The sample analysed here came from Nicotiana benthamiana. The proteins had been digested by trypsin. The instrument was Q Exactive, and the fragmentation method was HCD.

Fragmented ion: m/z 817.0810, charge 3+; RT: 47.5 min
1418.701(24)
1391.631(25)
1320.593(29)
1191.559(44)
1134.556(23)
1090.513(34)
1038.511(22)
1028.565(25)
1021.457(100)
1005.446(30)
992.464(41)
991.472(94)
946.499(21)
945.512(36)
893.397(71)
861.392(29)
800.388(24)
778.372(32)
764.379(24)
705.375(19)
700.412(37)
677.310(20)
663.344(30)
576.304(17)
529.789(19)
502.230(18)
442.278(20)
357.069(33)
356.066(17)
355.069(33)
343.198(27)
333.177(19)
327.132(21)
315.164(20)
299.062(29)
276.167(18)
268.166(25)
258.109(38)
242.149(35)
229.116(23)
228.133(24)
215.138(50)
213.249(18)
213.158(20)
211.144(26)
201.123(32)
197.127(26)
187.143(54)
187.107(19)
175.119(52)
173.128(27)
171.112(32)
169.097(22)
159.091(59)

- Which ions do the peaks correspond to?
  m/z 175.119: y(1) +R
m/z 276.167: y(2) +T
m/z 576.304: y(5) +SNV
m/z 663.344: y(6) +S
m/z 778.372: y(7) +D
m/z 893.397: y(8) +D
m/z 1021.457: y(9) +Q
m/z 1134.556: y(10) +I
m/z 1191.559: y(11) +G
m/z 1320.593: y(12) +E
m/z 1391.631: y(13) +A
m/z 258.109: b(3) +AAD
m/z 945.512: b(9)
m/z 502.230: y(9)-H2O^2+

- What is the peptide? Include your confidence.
  1. AADLYGLQILAEGIQDDSSNVTR (very high)